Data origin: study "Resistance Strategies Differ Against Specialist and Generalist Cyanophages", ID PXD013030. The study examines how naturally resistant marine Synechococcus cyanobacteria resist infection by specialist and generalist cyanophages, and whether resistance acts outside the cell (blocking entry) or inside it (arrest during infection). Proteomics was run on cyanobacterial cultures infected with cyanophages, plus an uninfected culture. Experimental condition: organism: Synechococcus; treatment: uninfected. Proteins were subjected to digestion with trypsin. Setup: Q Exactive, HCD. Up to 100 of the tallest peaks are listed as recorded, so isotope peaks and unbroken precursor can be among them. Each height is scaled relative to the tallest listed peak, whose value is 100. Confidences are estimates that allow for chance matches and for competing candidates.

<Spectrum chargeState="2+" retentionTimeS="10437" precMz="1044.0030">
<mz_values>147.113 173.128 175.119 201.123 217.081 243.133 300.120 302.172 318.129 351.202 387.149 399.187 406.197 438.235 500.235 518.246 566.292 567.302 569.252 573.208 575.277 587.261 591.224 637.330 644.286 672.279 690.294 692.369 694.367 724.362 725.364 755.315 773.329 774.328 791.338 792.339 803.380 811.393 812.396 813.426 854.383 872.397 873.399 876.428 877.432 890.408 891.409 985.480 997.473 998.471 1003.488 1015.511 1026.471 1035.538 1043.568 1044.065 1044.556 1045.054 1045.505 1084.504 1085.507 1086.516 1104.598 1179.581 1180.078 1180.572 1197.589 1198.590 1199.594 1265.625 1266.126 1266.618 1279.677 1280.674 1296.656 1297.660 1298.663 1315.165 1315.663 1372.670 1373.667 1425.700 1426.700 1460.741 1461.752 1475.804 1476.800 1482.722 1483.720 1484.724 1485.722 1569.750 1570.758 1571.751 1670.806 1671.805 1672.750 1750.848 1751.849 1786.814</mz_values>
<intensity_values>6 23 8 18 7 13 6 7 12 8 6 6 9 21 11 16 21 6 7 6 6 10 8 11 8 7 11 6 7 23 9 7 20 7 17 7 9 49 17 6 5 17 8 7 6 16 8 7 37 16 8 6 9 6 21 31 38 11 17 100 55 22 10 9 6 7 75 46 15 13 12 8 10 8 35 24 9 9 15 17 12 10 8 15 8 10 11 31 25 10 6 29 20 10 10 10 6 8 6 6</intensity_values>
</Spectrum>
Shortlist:
- SITDTSGEVISWSSAGASGFK (99%)
Modifications: none
Calculated monoisotopic mass: 2085.9855 Da
Explained intensity: 68%
Bond coverage: 17 of 20
Specificity: one end was not made by the enzyme
Residues the ladder does not order: S1-I2, G16-A17, G19-F20
Fragment annotation:
147.113	y1 +K
351.202	y3 +GF
438.235	y4 +S
566.292	y6 +GA
637.330	y7 +A
724.362	y8 +S
811.393	y9 +S
997.473	y10 +W
1084.504	y11 +S
1197.589	y12 +I
1296.656	y13 +V
1425.700	y14 +E
1482.722	y15 +G
1569.750	y16 +S
1670.806	y17 +T
201.123	b2 +SI
302.172	b3 +T
518.246	b5 +DT
791.338	b8 +SGE
890.408	b9 +V
1003.488	b10 +I
1179.581	y12-H2O
399.187	b4-H2O
500.235	b5-H2O
587.261	b6-H2O
644.286	b7-H2O
773.329	b8-H2O
872.397	b9-H2O
985.480	b10-H2O
173.128	a2
217.081	int TD
300.120	int TDT-H2O
318.129	int TDT
725.364	y8 13C
774.328	b8-H2O 13C
792.339	b8 13C
812.396	y9 13C
873.399	b9-H2O 13C
891.409	b9 13C
998.471	y10 13C
1085.507	y11 13C
1086.516	y11 13C2
1198.590	y12 13C
1199.594	y12 13C2
1297.660	y13 13C
1298.663	y13 13C2
1426.700	y14 13C
1483.720	y15 13C
1484.724	y15 13C2
1485.722	y15 13C3
1570.758	y16 13C
1571.751	y16 13C2
1671.805	y17 13C